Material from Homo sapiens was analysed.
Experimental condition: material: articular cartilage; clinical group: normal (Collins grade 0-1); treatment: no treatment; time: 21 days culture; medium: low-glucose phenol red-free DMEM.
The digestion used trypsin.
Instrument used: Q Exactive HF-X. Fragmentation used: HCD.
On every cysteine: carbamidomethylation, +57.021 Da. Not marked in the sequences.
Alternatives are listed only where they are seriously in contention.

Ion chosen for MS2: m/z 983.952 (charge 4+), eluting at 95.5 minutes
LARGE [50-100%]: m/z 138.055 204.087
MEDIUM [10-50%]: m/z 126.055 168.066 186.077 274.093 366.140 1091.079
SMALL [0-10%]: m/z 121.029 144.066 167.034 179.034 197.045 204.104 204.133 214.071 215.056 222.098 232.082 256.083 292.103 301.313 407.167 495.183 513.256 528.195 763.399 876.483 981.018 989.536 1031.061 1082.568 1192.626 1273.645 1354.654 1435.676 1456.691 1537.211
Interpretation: unknown
Observed mass: 3931.779 Da